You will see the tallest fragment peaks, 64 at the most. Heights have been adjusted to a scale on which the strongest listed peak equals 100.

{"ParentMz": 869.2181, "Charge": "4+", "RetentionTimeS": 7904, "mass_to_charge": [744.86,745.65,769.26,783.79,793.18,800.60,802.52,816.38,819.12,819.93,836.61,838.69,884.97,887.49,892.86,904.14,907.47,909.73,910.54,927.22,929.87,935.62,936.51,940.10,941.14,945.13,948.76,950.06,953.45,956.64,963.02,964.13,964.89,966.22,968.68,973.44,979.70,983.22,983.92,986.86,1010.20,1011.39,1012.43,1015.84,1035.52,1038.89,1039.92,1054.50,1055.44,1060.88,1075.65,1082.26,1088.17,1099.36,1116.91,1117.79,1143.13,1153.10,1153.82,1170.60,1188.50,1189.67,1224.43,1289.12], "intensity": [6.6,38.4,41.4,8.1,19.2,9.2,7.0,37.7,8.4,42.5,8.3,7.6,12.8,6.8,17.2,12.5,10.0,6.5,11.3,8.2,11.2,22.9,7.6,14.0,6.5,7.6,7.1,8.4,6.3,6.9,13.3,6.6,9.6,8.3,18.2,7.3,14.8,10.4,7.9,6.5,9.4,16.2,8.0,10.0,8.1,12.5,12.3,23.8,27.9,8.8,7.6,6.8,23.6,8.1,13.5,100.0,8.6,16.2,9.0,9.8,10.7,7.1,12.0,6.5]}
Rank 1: DVVEEVEVEAAAPETVSVEDALKEVLKRALVH
How sure: 90%
Runners-up: none
Mods: none | Formula: C152H253N39O53 | Precursor mass error: +3.8 ppm | Share of listed intensity explained: 17% | Bond coverage: 6 of 31 | From protein: Small ribosomal subunit protein eS12A (rps1201, O14062) | Protein positions: 12-43 | Observed mass: 3472.843 Da | Residues the ladder does not order: D1-E9, A12-V16, S17-E24, L26-H32
Marked peaks:
y21+++ 769.26
y23+++ 816.38
y7 836.61
y16++ 904.14
y8 935.62
y8 isotope 936.51
b11 1170.60
y22++ 1188.50

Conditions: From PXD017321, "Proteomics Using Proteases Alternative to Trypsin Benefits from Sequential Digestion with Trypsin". The specimen is from Schizosaccharomyces pombe OY26. Recorded for this sample: strain: oy26; material: whole cell lysate; extract: in-gel digest with AspN. Protein digestion was performed with Asp-N. Instrument: LTQ Orbitrap Elite (fragmentation by CID). Fragment masses are of low resolution, good to about 0.5 m/z.